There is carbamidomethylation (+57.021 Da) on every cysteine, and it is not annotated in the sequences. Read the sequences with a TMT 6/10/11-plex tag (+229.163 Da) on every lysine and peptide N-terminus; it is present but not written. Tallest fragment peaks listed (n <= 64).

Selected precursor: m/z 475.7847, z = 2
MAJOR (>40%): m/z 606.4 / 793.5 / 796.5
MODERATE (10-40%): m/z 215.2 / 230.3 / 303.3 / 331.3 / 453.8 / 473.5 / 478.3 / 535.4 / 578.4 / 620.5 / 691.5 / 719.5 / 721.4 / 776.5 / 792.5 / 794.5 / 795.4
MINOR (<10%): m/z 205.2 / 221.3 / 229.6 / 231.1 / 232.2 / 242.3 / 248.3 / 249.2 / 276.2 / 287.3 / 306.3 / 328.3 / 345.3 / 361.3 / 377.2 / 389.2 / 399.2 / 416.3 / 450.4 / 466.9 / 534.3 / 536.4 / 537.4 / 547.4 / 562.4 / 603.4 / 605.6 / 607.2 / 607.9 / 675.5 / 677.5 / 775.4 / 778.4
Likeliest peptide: TFGAIGR, probability 99%
Formula: C40[13C]4H72N11[15N]O11
Cleavages seen: 6 of 6
Order taken from the database: none
Fragment ions:
232.2 → y2
345.3 → y3
416.3 → y4
620.5 → y6
331.3 → b1
478.3 → b2
535.4 → b3
606.4 → b4
719.5 → b5
776.5 → b6
215.2 → y2-NH3
328.3 → y3-NH3
603.4 → y6-NH3
303.3 → a1
450.4 → a2
578.4 → a4
691.5 → a5
466.9 → p-H2O++
536.4 → b3 iso1
607.2 → b4 iso1

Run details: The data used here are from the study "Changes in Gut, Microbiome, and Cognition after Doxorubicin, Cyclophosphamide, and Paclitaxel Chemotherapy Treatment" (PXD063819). This sample is of Mus musculus origin. Proteins were subjected to digestion with trypsin. MS/MS acquired on Orbitrap Eclipse. Low-resolution MS/MS; allow 0.5 m/z on fragment masses.